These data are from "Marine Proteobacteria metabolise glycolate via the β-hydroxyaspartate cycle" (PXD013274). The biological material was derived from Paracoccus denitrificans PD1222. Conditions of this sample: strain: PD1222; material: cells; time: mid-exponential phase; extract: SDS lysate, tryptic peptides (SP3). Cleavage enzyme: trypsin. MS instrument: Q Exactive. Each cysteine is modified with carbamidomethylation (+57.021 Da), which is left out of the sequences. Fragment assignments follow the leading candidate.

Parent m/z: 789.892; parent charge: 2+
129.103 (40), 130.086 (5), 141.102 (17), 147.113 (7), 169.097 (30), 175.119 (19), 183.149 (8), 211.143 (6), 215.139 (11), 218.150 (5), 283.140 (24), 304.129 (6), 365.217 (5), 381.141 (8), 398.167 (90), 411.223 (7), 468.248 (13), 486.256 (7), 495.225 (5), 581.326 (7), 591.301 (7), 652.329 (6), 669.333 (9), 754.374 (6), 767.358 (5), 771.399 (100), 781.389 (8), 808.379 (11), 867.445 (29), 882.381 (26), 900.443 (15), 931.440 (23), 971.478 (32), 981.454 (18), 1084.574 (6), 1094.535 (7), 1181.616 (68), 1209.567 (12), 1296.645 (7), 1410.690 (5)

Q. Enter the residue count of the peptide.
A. It has 15 residues.

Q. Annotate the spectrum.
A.
y1 +R: 175.119
y7: 771.399
y8 +E: 900.443
y9 +A: 971.478
y10 +I: 1084.574
y11 +P: 1181.616
y12 +D: 1296.645
y13 +N: 1410.690
b2 +PA: 169.097
b3 +N: 283.140
b4 +D: 398.167
b5 +P: 495.225
b8 +IAE: 808.379
y7-NH3: 754.374
b4-NH3: 381.141
a2: 141.102
PI-CO internal: 183.149
PI internal: 211.143
PIAE internal: 411.223

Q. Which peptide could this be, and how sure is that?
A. {"PANDPIAEPPSLSDR": "99%"}

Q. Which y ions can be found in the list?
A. y1, y7, y8, y9, y10, y11, y12 and y13.

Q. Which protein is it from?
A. Peptidyl-tRNA hydrolase (pth, A1B1H5), residues 212 to 226.

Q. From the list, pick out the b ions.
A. b2, b3, b4, b5 and b8.